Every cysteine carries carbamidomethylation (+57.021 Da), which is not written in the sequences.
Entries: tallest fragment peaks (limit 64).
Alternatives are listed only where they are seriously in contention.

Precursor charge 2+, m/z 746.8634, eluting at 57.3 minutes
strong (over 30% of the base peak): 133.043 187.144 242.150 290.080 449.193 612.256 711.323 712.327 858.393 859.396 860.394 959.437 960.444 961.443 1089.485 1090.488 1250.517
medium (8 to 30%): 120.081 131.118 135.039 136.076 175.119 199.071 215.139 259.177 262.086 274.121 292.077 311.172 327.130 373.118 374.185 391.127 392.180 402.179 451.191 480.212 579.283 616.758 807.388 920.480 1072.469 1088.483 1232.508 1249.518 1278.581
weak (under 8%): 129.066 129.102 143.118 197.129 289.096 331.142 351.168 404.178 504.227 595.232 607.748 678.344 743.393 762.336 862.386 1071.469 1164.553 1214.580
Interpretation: TLDNEIEVVEGM[Oxidation]K
Assignment confidence: 0.90
Modifications: oxidation on M12
Elemental formula: C62H105N15O25S
Theoretical neutral mass: 1491.7127 Da
Precursor mass error: -0.3 ppm
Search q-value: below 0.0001
Taxon: Ectocarpus siliculosus
Annotated peaks: y1-H2O 129.102, a2 187.144, b2-H2O 197.129, b2 215.139, y3 351.168, y4 480.212, y5 579.283, y6 678.344, y7-CH4SO 743.393, y7 807.388, y8 920.480, y11-CH4SO 1214.580, y11 1278.581

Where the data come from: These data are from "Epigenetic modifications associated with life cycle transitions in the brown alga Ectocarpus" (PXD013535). The sample material stems from Ectocarpus siliculosus. Sample details: strain: Ec32; material: histones from isolated nuclei; extract: acid-extracted histones, SDS-PAGE gel band, protease digest. The digest was prepared with trypsin. Instrument = Q Exactive HF-X; fragmentation = HCD.